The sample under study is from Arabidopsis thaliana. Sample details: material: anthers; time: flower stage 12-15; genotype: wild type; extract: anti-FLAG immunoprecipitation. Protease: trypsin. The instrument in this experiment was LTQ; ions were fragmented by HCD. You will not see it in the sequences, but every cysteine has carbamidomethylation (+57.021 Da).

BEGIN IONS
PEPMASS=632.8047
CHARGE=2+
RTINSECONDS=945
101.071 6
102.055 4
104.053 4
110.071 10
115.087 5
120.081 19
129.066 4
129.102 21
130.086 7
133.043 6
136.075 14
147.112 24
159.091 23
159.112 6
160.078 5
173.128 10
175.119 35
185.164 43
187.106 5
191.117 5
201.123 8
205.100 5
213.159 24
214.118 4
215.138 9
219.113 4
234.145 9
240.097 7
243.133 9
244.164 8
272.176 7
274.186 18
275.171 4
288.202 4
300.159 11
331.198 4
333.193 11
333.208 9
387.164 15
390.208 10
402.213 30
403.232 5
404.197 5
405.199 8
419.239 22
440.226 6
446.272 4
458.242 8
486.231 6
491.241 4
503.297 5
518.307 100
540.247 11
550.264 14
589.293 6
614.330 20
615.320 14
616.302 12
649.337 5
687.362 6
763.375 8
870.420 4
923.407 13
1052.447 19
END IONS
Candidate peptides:
* VLECNVCGSVK	0.99
Mods: only the fixed ones; Precursor mass error: -0.2 ppm; Explained intensity: 25%; Cleavages seen: 6 of 10; Precursor neutral mass: 1263.595 Da
Fragment assignments: 102.06 [E immonium]; 129.10 [y1-H2O]; 130.09 [y1-NH3]; 133.04 [C(cam) immonium]; 147.11 [y1]; 185.16 [a2]; 213.16 [b2]; 550.26 [y5]; 649.34 [y6]; 763.38 [y7]; 923.41 [y8]; 1052.45 [y9]